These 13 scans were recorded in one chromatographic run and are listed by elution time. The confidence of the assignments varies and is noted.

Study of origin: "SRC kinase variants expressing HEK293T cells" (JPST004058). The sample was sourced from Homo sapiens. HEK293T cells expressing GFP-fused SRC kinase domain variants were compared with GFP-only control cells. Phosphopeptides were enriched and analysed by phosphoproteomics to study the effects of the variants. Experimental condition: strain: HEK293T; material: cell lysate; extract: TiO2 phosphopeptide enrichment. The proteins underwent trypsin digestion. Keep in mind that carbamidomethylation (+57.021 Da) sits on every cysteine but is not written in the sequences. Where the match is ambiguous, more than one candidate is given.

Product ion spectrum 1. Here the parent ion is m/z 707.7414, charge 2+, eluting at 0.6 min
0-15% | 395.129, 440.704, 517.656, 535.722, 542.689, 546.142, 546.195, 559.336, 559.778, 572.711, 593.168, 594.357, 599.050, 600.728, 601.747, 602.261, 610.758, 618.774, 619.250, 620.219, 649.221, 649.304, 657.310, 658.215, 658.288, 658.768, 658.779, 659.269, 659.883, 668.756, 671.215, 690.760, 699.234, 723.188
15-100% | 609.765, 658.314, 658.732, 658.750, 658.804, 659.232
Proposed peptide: S(ph)RSY(ph)S(ph)PAHNR
Assignment confidence: less likely, 35%
Alternative assignments: SRS(ph)Y(ph)S(ph)PAHNR, less likely, 10%; S(ph)RS(ph)Y(ph)SPAHNR, less likely, 10%; S(ph)RS(ph)YS(ph)PAHNR, less likely, 5%; none of these, about even, 40%
Measured neutral mass: 1413.468 Da
Explained peaks under the best match: y8++ = 546.20, precursor-H3PO4++ = 658.75, precursor-NH3++ = 699.23, b5-H3PO4 = 723.19

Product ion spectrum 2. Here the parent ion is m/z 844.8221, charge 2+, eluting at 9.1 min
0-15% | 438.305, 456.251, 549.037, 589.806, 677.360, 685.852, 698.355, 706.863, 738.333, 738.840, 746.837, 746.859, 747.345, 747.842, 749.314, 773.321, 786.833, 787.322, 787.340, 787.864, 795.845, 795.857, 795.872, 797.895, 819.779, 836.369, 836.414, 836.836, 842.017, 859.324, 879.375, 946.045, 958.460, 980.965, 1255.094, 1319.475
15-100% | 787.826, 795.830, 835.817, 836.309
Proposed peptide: QY(ph)SRQSRS(ph)PS(ph)PR
Assignment confidence: less likely, 15%
Alternative assignments: QYS(ph)RQSRS(ph)PS(ph)PR, less likely, 10%; QYSRQS(ph)RS(ph)PS(ph)PR, less likely, 10%; QY(ph)S(ph)RQSRS(ph)PSPR, less likely, 5%; none of these, about even, 60%
Measured neutral mass: 1687.630 Da
Explained peaks under the best match: precursor-H3PO4++ = 795.83, precursor-H2O++ = 835.82, precursor-NH3++ = 836.31, y6 = 859.32, b10-H3PO4 = 1319.48

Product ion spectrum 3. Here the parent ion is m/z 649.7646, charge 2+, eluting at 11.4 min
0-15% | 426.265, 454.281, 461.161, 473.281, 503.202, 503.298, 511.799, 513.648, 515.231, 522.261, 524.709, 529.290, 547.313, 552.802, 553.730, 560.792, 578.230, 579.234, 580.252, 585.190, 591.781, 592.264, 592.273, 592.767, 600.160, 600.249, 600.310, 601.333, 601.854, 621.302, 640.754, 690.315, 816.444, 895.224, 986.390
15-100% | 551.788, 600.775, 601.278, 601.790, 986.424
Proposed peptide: S(ph)KSKS(ph)PS(ph)PLK
Assignment confidence: about even, 55%
Alternative assignments: SKS(ph)KS(ph)PS(ph)PLK, less likely, 20%; S(ph)KS(ph)KSPS(ph)PLK, less likely, 10%; none of these, less likely, 15%
Measured neutral mass: 1297.515 Da
Explained peaks under the best match: y4-H3PO4 = 426.27, b5-H3PO4 = 580.25, precursor-H3PO4++ = 600.78, precursor-H3PO4++ M+1 = 601.28, y5 = 621.30, precursor-H2O++ = 640.75, y6-H3PO4 = 690.32, y8-NH3 = 986.39

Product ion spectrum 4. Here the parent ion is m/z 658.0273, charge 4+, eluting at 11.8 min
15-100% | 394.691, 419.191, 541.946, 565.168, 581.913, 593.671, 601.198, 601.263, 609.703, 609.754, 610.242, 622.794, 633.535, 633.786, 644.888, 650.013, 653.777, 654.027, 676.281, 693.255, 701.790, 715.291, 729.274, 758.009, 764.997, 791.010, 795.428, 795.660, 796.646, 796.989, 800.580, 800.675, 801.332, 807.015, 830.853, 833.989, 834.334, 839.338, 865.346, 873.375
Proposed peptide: no reliable match
Measured neutral mass: 2628.080 Da

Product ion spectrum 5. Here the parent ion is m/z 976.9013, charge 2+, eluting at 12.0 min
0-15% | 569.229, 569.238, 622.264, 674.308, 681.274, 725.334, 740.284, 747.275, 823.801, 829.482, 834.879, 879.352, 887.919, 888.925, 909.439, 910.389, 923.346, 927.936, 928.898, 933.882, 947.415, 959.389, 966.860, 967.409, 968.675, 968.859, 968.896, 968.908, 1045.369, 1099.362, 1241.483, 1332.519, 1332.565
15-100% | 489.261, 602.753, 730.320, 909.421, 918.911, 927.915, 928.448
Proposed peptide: SS(ph)PAAKPGST(ph)PSRPSS(ph)AK
Assignment confidence: less likely, 10%
Alternative assignments: SS(ph)PAAKPGST(ph)PSRPS(ph)SAK, less likely, 10%; S(ph)SPAAKPGST(ph)PSRPSS(ph)AK, less likely, 10%; S(ph)SPAAKPGST(ph)PSRPS(ph)SAK, less likely, 10%; none of these, about even, 60%
Measured neutral mass: 1951.788 Da
Explained peaks under the best match: y5 = 569.23, b6 = 622.26, y6 = 725.33, y13++ = 730.32, y8 = 909.42, precursor-H3PO4++ = 927.92

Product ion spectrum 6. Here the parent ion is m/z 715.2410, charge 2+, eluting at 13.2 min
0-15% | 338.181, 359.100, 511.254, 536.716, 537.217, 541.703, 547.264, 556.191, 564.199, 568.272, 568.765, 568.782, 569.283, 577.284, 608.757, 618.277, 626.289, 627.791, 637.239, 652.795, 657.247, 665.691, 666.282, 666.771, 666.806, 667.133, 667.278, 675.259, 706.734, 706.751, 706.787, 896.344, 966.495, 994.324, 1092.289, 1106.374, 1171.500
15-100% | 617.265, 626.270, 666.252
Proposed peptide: unidentified
Measured neutral mass: 1428.467 Da

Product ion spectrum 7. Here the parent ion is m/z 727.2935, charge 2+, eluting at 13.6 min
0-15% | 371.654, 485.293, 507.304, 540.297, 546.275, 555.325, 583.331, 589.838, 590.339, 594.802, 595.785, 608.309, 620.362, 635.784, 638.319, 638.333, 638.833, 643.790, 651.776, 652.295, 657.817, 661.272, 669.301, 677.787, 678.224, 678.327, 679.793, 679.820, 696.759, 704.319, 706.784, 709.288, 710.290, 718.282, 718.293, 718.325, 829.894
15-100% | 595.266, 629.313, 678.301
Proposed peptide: S(ph)PS(ph)RTLS(ph)PGRR
Assignment confidence: about even, 40%
Alternative assignments: S(ph)PSRT(ph)LS(ph)PGRR, less likely, 20%; none of these, about even, 40%
Measured neutral mass: 1452.572 Da
Explained peaks under the best match: y4 = 485.29, y9-H3PO4++ = 546.28, y10-H3PO4++ = 594.80, y9++ = 595.27, y10++ = 643.79, y5 = 652.30, precursor-H3PO4++ = 678.30, b6-H3PO4 = 704.32, precursor-H2O++ = 718.28

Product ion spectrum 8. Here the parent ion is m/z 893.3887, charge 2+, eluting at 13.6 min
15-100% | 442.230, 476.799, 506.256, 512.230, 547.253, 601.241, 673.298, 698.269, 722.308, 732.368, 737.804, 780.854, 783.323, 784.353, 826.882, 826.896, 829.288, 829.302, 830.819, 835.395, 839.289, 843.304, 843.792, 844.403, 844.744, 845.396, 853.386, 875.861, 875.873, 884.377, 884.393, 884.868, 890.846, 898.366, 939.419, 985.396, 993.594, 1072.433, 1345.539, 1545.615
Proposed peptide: QIAESANSSS(ph)PQSSAGGK
Assignment confidence: more likely than not, 75%
Alternative assignments: none of these, less likely, 25%
Measured neutral mass: 1784.763 Da
Explained peaks: b4 = 442.23, y6 = 506.26, b5-NH3 = 512.23, b8-NH3 = 784.35, precursor-H3PO4++ = 844.40, precursor-H2O++ = 884.38, precursor-NH3++ = 884.87, y9 = 898.37, y10 = 985.40, y11 = 1072.43

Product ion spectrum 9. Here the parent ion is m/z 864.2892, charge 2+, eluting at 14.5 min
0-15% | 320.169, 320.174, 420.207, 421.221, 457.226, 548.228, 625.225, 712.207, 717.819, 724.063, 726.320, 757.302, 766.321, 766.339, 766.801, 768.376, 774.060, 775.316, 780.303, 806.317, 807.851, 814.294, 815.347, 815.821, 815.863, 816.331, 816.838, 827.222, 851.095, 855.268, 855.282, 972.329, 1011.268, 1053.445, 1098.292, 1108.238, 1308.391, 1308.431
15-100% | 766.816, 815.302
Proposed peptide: no reliable match
Measured neutral mass: 1726.564 Da

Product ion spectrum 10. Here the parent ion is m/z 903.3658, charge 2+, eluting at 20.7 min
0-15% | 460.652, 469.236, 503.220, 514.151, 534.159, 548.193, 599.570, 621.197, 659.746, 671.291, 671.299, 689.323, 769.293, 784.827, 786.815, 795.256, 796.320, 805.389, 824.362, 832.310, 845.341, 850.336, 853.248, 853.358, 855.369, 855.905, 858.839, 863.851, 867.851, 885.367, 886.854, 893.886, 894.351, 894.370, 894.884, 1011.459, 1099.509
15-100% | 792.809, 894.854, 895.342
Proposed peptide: TNWTGHGGTVSSSSY(ph)NA
Assignment confidence: less likely, 25%
Alternative assignments: TNWTGHGGTVSSSS(ph)YNA, less likely, 15%; TNWTGHGGTVS(ph)SSSYNA, less likely, 15%; TNWTGHGGTVSS(ph)SSYNA, less likely, 10%; none of these, less likely, 35%
Measured neutral mass: 1804.717 Da
Explained peaks under the best match: b4 = 503.22, y4 = 534.16, y5 = 621.20, b14-H2O++ = 671.29, y15-H2O++ = 786.82, b15-H2O++ = 792.81, y7 = 795.26, b16-NH3++ = 850.34, b16++ = 858.84, precursor-H2O++ = 894.35, b9-H2O = 894.37, precursor-NH3++ = 894.85, b10 = 1011.46

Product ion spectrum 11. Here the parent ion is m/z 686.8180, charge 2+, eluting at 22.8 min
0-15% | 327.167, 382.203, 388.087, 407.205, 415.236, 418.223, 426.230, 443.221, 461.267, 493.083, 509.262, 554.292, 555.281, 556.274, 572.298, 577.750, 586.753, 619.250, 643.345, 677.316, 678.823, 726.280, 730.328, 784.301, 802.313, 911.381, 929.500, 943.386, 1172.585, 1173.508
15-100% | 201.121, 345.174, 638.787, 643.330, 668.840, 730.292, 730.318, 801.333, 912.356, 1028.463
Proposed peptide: SLGSVQAPSY(ph)GAR
Assignment confidence: highly likely, 85%
Alternative assignments: none of these, less likely, 15%
Error: +2.2 ppm | Measured neutral mass: 1371.621 Da | Order taken from the database: S1-L2, G3-S4, V5-Q6, P8-R13
Explained peaks: b2 = 201.12, b4-H2O = 327.17, b4 = 345.17, internal SY(ph)G = 388.09, b5-H2O = 426.23, b6-H2O = 554.29, b6-NH3 = 555.28, b6 = 572.30, y11-H2O++ = 577.75, y11++ = 586.75, b7 = 643.35, y6 = 730.29, y7-NH3 = 784.30, y7 = 801.33, y8-H2O = 911.38, y8-NH3 = 912.36, y9 = 1028.46

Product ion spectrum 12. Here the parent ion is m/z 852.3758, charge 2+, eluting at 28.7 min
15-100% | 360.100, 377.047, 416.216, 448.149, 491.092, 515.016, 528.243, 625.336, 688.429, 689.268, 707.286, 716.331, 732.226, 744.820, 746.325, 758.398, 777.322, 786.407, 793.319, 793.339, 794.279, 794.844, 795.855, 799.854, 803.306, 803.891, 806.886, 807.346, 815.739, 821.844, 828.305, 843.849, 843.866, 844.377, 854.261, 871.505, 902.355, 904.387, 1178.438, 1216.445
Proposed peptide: DSAY(ph)QSITHYRPVS
Assignment confidence: less likely, 25%
Alternative assignments: DSAYQS(ph)ITHYRPVS, less likely, 20%; DS(ph)AYQSITHYRPVS, less likely, 15%; none of these, about even, 40%
Measured neutral mass: 1702.737 Da
Explained peaks under the best match: b6 = 732.23, y6 = 758.40, b13++ = 799.85, precursor-NH3++ = 843.87

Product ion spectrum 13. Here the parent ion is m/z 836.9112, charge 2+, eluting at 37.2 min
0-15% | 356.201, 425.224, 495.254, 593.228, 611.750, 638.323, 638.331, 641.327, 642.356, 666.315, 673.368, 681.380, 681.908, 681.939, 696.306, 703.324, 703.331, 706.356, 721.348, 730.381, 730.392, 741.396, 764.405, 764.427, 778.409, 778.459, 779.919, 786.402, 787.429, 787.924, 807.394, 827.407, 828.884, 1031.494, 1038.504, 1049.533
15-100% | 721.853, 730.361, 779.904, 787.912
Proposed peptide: GPLSS(ph)APEIVHEDLK selected as M+1
Assignment confidence: less likely, 25%
Alternative assignments: GPLS(ph)SAPEIVHEDLK selected as M+1, less likely, 20%; none of these, about even, 55%
Measured neutral mass: 1671.808 Da (M+1 peak)
Explained peaks under the best match: b6-H3PO4 = 495.25, b6 = 593.23, y5 = 641.33, b8-H3PO4 = 721.35, precursor-H3PO4++ = 787.43, precursor-H3PO4++ M+1 = 787.92, precursor-H2O++ = 827.41, b10 = 1031.49